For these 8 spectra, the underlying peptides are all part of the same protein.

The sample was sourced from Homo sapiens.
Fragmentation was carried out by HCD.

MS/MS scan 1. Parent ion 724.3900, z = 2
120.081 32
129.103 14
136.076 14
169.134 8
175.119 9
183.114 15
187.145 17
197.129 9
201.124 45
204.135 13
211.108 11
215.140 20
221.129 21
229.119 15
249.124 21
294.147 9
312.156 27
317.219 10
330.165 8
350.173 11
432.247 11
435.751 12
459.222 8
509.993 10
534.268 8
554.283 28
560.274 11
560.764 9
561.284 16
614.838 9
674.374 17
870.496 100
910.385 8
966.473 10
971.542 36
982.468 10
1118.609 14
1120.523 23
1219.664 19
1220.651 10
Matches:
* EVTFTPVIEDIGK (prob. 0.99)
Fragment annotation:
120.081 → Imm-F
129.103 → y1-18
169.134 → internal-PV-28
197.129 → internal-PV
201.124 → a2
204.135 → y2
211.108 → b2-18
221.129 → internal-TF-28
229.119 → b2
249.124 → internal-TF
312.156 → b3-18
317.219 → y3
330.165 → b3
350.173 → internal-TFT
432.247 → y4
435.751 → y8^2
459.222 → b4-18
554.283 → internal-PVIED
560.274 → b5-18
561.284 → y5
674.374 → y6
870.496 → y8
971.542 → y9
1118.609 → y10
1219.664 → y11

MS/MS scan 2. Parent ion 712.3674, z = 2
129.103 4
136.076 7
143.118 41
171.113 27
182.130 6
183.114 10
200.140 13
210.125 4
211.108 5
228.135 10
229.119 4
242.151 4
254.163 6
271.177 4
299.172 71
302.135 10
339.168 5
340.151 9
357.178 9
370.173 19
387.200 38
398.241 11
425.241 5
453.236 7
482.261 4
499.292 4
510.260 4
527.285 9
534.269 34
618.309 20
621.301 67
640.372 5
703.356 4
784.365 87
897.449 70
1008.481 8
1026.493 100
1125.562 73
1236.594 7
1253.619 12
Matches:
* GIQVELYSFPRD (prob. 0.99)
Fragment annotation:
136.076 → Imm-Y
143.118 → a2
171.113 → b2
200.140 → internal-QV-28
211.108 → internal-VE-18
228.135 → internal-QV
229.119 → internal-VE
242.151 → internal-IQ
254.163 → internal-PR
271.177 → a3
299.172 → b3
339.168 → internal-QVE-18
357.178 → internal-QVE
370.173 → y3-17
387.200 → y3
398.241 → b4
499.292 → a5
510.260 → b5-17
527.285 → b5
534.269 → y4
618.309 → y10-18^2
621.301 → y5
640.372 → b6
703.356 → precursor-18^2
784.365 → y6
897.449 → y7
1008.481 → y8-18
1026.493 → y8
1125.562 → y9
1236.594 → y10-17
1253.619 → y10

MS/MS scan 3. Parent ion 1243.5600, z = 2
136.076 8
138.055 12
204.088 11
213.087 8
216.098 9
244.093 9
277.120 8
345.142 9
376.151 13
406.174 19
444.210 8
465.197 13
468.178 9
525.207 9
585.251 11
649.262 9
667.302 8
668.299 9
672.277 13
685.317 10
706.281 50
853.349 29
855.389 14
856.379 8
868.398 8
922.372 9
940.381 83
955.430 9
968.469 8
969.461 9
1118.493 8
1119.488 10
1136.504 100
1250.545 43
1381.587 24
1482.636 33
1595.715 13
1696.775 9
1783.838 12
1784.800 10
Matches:
* VTNEGTTSTLTMNPVSFGNEHSY (prob. 0.99)
Fragment annotation:
136.076 → Imm-Y
216.098 → internal-TN
244.093 → internal-NE
345.142 → internal-TNE
406.174 → y3
444.210 → b4
585.251 → b6-17
649.262 → y5
685.317 → b7-18
706.281 → y6
853.349 → y7
922.372 → y8-18
940.381 → y8
1118.493 → y10-18
1119.488 → y10-18 M+1
1136.504 → y10
1250.545 → y11
1381.587 → y12
1482.636 → y13
1595.715 → y14
1696.775 → y15

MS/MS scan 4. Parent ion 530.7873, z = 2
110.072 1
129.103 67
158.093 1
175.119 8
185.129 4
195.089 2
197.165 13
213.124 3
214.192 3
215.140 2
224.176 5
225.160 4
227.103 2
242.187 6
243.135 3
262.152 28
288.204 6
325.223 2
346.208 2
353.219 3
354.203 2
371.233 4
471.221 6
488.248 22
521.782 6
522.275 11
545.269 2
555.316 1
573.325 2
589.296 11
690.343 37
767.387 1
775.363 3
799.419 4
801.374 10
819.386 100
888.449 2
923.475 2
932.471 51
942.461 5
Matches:
* KIETTPESR (prob. 0.99)
Fragment annotation:
158.093 → y1-17
175.119 → y1
214.192 → a2
215.140 → internal-IE-28
224.176 → b2-18
225.160 → b2-17
227.103 → internal-PE
242.187 → b2
243.135 → internal-IE
262.152 → y2
353.219 → b3-18
354.203 → b3-17
371.233 → b3
471.221 → y4-17
488.248 → y4
521.782 → precursor-18^2
522.275 → precursor-17^2
555.316 → b5-18
573.325 → b5
589.296 → y5
690.343 → y6
799.419 → b7
801.374 → y7-18
819.386 → y7
932.471 → y8

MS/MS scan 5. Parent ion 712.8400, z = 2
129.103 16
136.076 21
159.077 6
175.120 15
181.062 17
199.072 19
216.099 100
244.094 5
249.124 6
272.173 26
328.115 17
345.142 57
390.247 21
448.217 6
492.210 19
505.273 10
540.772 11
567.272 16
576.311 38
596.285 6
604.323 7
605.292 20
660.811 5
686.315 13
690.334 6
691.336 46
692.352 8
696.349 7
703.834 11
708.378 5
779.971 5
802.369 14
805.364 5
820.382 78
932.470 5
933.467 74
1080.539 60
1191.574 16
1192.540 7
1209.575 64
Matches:
* SQEFLEDADRKS (prob. 0.99)
Fragment annotation:
199.072 → b2-17
216.099 → b2
328.115 → b3-17
345.142 → b3
390.247 → y3
492.210 → b4
505.273 → y4
540.772 → y9^2
576.311 → y5
596.285 → y10-18^2
605.292 → b5
660.811 → y11-17^2
691.336 → y6
703.834 → precursor-18^2
802.369 → y7-18
820.382 → y7
933.467 → y8
1080.539 → y9
1191.574 → y10-18
1209.575 → y10

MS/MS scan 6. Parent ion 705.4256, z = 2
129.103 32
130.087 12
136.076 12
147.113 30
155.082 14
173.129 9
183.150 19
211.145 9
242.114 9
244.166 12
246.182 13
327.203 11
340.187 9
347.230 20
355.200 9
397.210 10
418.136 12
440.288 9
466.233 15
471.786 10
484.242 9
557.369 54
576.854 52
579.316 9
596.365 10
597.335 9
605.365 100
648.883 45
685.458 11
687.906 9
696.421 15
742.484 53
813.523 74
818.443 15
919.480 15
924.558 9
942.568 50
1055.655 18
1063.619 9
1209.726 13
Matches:
* LSGPLEAGKPITVK (prob. 0.99)
Fragment annotation:
129.103 → y1-18
130.087 → y1-17
147.113 → y1
155.082 → internal-GP
173.129 → a2
183.150 → internal-PL-28
211.145 → internal-PL
242.114 → internal-SGP
246.182 → y2
327.203 → a4
340.187 → internal-PLE
347.230 → y3
355.200 → b4
397.210 → internal-GPLE
440.288 → internal-KPIT
471.786 → y9^2
557.369 → y5
576.854 → y11^2
579.316 → b6-18
596.365 → y12-18^2
597.335 → b6
605.365 → y12^2
648.883 → y13^2
685.458 → y6
696.421 → precursor-18^2
742.484 → y7
813.523 → y8
924.558 → y9-18
942.568 → y9
1055.655 → y10
1063.619 → b11
1209.726 → y12

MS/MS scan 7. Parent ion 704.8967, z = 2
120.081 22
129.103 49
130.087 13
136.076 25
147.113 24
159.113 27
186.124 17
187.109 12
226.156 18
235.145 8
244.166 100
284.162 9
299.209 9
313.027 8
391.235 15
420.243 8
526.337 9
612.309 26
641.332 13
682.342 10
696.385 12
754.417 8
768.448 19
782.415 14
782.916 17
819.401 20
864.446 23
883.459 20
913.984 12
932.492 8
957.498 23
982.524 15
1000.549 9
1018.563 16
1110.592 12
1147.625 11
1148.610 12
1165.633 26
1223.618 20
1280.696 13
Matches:
* KGIQVEIYSFPK (prob. 0.99)
Fragment annotation:
120.081 → Imm-F
129.103 → y1-18
130.087 → y1-17
136.076 → Imm-Y
147.113 → y1
186.124 → b2
226.156 → y2-18
244.166 → y2
299.209 → b3
391.235 → y3
526.337 → b5
641.332 → y5
696.385 → precursor-17^2
754.417 → y6
883.459 → y7
982.524 → y8
1000.549 → b9-18
1018.563 → b9
1110.592 → y9
1147.625 → b10-18
1148.610 → b10-17
1165.633 → b10
1280.696 → y11

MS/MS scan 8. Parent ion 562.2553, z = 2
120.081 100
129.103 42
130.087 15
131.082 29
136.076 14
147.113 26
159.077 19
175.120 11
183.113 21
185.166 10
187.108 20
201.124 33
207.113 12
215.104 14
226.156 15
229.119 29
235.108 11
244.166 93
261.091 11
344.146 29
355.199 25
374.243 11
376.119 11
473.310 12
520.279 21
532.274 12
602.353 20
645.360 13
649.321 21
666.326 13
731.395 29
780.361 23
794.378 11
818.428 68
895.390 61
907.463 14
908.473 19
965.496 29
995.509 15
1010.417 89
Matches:
* IDDMEFEPK (prob. 0.99)
Fragment annotation:
120.081 → Imm-F
129.103 → y1-18
130.087 → y1-17
147.113 → y1
201.124 → a2
226.156 → y2-18
229.119 → b2
244.166 → y2
261.091 → internal-ME
344.146 → b3
355.199 → y3-18
376.119 → internal-DME
520.279 → y4
649.321 → y5
780.361 → y6
895.390 → y7
1010.417 → y8

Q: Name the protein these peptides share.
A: Vascular cell adhesion protein 1 (VCAM1, P19320).

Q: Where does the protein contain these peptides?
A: KIETTPESR (26-34), VTNEGTTSTLTMNPVSFGNEHSY (71-93), KGIQVEIYSFPK (106-117), LSGPLEAGKPITVK (123-136), SQEFLEDADRKS (161-172), EVTFTPVIEDIGK (179-191), GIQVELYSFPRD (395-406), IDDMEFEPK (489-497).

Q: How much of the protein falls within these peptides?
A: They cover 104 of 739 residues (14%).